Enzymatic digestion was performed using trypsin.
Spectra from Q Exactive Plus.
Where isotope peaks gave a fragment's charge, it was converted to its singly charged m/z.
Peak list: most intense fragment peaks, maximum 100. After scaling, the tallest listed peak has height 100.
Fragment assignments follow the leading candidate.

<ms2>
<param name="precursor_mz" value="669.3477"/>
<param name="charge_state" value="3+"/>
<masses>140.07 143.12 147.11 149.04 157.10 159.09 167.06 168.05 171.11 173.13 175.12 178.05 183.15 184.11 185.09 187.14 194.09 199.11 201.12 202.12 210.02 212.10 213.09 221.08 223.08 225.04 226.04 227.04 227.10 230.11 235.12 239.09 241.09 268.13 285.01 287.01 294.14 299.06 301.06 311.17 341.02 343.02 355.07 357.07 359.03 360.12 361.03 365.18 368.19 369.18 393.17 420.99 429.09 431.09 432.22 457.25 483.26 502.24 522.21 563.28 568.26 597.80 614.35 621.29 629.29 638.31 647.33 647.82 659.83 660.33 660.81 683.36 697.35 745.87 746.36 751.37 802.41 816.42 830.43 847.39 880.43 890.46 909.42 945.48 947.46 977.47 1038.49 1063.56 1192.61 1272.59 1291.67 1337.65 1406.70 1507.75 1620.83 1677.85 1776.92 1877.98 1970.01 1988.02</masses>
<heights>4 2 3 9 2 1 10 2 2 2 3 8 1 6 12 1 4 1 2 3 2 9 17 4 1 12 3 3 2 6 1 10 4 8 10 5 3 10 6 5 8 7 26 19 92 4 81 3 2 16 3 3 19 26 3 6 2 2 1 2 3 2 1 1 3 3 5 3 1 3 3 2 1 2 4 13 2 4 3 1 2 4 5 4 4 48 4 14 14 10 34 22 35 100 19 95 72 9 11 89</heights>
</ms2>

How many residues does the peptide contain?
Residue count: 19.

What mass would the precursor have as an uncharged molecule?
2005.021 Da; that is (m/z − 1.00728) times 3.

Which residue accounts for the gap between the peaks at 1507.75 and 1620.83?
Gap of 113.08 observed, consistent with residue mass 113.08 for leucine or isoleucine (L/I).

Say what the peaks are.
202.12: a2, 212.10: b2-H2O, 213.09: b2-NH3, 230.11: b2, 311.17: b3-H2O, 368.19: b4-H2O, 369.18: b4-NH3, 432.22: y8^2, 457.25: y5, 683.36: y7-NH3, 697.35: b7-H2O, 745.87: y14-NH3^2, 802.41: y15-NH3^2, 830.43: y16-H2O^2, 947.46: y9-NH3, 1063.56: y10, 1192.61: y11, 1291.67: y12, 1406.70: y13, 1507.75: y14, 1620.83: y15, 1677.85: y16, 1776.92: y17, 1877.98: y18

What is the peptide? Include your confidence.
#1 QTVGLTDVEVTYSRPGARG: 0.99

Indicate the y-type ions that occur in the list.
y5, y8, y10, y11, y12, y13, y14, y15, y16, y17 and y18.

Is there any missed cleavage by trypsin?
Yes; the enzyme missed 1, after R18.

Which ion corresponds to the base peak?
That peak, m/z 1507.75, is y14: the last 14 residues (TDVEVTYSRPGARG), charge 1+.